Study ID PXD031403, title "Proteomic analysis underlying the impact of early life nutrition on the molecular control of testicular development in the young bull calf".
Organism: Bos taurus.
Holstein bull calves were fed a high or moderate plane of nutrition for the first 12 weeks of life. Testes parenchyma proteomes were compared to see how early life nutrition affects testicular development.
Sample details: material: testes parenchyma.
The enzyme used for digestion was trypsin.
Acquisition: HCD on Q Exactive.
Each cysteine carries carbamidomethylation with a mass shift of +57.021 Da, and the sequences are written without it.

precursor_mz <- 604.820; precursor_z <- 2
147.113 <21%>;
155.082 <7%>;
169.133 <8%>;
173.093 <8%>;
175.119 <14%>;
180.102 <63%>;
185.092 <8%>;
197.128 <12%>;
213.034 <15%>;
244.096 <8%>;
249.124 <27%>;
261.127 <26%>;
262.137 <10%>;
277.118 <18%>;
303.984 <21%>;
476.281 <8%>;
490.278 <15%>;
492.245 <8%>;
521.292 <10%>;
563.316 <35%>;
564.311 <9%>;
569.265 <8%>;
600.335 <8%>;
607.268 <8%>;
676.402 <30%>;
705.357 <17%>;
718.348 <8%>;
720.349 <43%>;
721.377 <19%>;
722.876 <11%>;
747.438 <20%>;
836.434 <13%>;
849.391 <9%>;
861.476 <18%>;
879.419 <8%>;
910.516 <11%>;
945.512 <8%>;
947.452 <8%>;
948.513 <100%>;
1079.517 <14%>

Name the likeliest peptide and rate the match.
LM(ox)SNALSTVTR
Estimated confidence: 0.99

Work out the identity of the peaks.
948.51: y9
563.32: y5
676.40: y6
261.13: b2
747.44: y7
861.48: y8
175.12: y1
197.13: b2-CH4SO
476.28: y4

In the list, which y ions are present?
y1, y4, y5, y6, y7, y8 and y9.

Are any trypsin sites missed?
No.

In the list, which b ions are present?
b2.

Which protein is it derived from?
Mitochondrial carrier homolog 1 (MTCH1, A7YY65), residues 156 to 166.